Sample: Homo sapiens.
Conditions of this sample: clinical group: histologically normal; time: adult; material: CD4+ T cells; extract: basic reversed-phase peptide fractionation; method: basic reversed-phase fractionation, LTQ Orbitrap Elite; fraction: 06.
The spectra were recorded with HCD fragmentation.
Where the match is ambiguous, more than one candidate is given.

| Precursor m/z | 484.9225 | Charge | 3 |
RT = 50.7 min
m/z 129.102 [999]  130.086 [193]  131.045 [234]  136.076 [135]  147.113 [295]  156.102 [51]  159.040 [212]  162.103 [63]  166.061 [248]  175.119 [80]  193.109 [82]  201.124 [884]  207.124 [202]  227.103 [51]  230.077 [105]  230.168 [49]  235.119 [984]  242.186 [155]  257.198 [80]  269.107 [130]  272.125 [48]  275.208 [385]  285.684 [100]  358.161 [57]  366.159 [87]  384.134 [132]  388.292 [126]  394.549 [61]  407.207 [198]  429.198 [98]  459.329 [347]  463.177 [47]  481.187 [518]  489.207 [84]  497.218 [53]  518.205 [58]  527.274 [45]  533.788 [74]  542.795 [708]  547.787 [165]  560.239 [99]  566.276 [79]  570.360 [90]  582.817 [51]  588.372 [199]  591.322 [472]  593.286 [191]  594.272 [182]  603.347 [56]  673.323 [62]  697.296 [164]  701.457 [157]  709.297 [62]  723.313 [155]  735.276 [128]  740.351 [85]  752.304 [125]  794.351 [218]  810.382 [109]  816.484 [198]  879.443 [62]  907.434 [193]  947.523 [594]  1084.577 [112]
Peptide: (carb)-DIPHMDIEALKK
Confidence: 99%
Modified residues: carbamylation on the N-terminus
Error: +1.0 ppm
Intensity explained: 57%
Source protein: Large ribosomal subunit protein uL1 (RPL10A, P62906)
Protein positions: 81-92
Organism: Homo sapiens
Observed mass: 1451.746 Da
Residues whose order the peaks leave open: none
Peak annotations:
- 129.102: y1-H2O
- 130.086: y1-NH3
- 131.045: a1
- 147.113: y1
- 159.040: b1
- 230.168: y4++
- 257.198: y2-H2O
- 272.125: b2
- 275.208: y2
- 285.684: y5-H2O++
- 358.161: int(DIE)
- 366.159: int(PHM)
- 384.134: int(HMD)
- 388.292: y3
- 394.549: y10+++
- 429.198: int(DIEA)
- 459.329: y4
- 481.187: int(PHMD)
- 497.218: int(HMDI)
- 533.788: y9-H2O++
- 542.795: y9++
- 570.360: y5-H2O
- 588.372: y5
- 591.322: y10++
- 594.272: int(PHMDI)
- 701.457: y6
- 723.313: int(PHMDIE)
- 752.304: b6
- 816.484: y7
- 947.523: y8
- 1084.577: y9